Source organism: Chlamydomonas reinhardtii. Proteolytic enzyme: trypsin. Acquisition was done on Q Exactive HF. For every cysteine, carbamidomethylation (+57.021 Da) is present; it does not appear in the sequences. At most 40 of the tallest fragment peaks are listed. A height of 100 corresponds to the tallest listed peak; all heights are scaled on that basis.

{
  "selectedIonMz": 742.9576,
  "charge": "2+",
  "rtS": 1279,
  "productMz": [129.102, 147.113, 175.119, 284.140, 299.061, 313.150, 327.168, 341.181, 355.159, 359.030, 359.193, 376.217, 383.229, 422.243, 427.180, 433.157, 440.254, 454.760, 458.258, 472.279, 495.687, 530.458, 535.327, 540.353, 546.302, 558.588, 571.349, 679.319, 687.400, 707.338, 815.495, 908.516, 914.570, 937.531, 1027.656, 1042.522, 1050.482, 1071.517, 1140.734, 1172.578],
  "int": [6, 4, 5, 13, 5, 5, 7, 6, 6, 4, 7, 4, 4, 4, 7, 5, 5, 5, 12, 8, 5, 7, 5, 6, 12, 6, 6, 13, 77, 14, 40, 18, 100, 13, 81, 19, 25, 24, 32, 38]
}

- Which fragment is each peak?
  [(914.570, "y9"), (1027.656, "y10"), (687.400, "y7"), (815.495, "y8"), (1140.734, "y11"), (458.258, "b5"), (472.279, "y5-NH3"), (327.168, "b4-H2O"), (359.193, "y4-NH3"), (571.349, "b6"), (129.102, "a2"), (440.254, "b5-H2O"), (376.217, "y4"), (147.113, "y1"), (383.229, "internal PTIA")]

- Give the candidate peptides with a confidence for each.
  VGSTLIVKPTIASAK (confidence 99%)

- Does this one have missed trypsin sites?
  None.

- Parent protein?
  Uncharacterized protein (CHLRE_09g392867v5, A0A2K3DCH9), residues 3196 to 3210 (shared; other genes: 1).

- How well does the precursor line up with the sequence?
  Theoretical m/z = 742.9560, thus error = +2.2 ppm.

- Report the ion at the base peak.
  Peak at m/z 914.570, assigned y9: the last 9 residues (VKPTIASAK), charge 1+.